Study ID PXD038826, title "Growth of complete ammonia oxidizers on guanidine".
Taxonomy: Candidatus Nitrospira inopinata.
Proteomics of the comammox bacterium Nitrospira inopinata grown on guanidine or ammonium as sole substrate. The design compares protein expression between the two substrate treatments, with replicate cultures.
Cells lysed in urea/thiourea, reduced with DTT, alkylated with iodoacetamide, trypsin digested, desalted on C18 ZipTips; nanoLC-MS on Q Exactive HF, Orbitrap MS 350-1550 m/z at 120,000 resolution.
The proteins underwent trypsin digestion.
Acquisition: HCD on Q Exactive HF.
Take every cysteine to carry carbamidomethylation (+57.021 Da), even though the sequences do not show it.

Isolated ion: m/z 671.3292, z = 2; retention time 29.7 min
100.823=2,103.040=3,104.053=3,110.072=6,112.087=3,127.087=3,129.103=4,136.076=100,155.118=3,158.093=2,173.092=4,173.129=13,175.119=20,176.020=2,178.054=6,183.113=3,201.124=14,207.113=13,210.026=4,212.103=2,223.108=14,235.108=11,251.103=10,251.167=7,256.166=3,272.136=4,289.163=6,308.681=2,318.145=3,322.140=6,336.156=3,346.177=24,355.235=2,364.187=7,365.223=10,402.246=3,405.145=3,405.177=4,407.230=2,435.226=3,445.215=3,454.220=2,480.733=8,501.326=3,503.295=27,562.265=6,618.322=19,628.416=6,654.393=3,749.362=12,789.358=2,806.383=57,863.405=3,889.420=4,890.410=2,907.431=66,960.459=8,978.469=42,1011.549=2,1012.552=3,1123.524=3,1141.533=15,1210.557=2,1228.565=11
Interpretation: LSYATGMDTINR
Posterior probability: 0.99
Chemical formula: C56H92N16O20S
Monoisotopic mass: 1340.6395 Da
Mass error: +3.3 ppm
Backbone bonds with an ion: 11 of 11
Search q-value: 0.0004
Source protein: Aminotransferase (aspC, A0A0S4KWN5)
Location: 373-384
Species: Candidatus Nitrospira
Neutral mass: 1340.644 Da
Order not shown by the fragments: none
Peak annotations:
100.823=2 [unknown],103.040=3 [unknown],104.053=3 [immonium M],110.072=6 [unknown],112.087=3 [immonium R-NH3],127.087=3 [unknown],129.103=4 [unknown],136.076=100 [immonium Y],155.118=3 [unknown],158.093=2 [y1-NH3],173.092=4 [int(AT)],173.129=13 [a2],175.119=20 [y1],176.020=2 [unknown],178.054=6 [unknown],183.113=3 [b2-H2O],201.124=14 [b2],207.113=13 [int(YA-CO)],210.026=4 [unknown],212.103=2 [unknown],223.108=14 [int(SY-CO)],235.108=11 [int(YA)],251.103=10 [int(SY)],251.167=7 [unknown],256.166=3 [unknown],272.136=4 [y2-NH3],289.163=6 [y2],308.681=2 [unknown],318.145=3 [int(YAT-H2O)],322.140=6 [int(SYA)],336.156=3 [int(YAT)],346.177=24 [b3-H2O],355.235=2 [unknown],364.187=7 [b3],365.223=10 [unknown],402.246=3 [y3],405.145=3 [int(TGMD)],405.177=4 [unknown],407.230=2 [a4],435.226=3 [b4],445.215=3 [y8-H2O++],454.220=2 [y8++],480.733=8 [y9-H2O++],501.326=3 [unknown],503.295=27 [y4],562.265=6 [y10-H2O++],618.322=19 [y5],628.416=6 [unknown],654.393=3 [unknown],749.362=12 [y6],789.358=2 [y7-NH3],806.383=57 [y7],863.405=3 [unknown],889.420=4 [y8-H2O],890.410=2 [y8-NH3],907.431=66 [y8],960.459=8 [y9-H2O],978.469=42 [y9],1011.549=2 [unknown],1012.552=3 [unknown],1123.524=3 [y10-H2O],1141.533=15 [y10],1210.557=2 [y11-H2O],1228.565=11 [y11]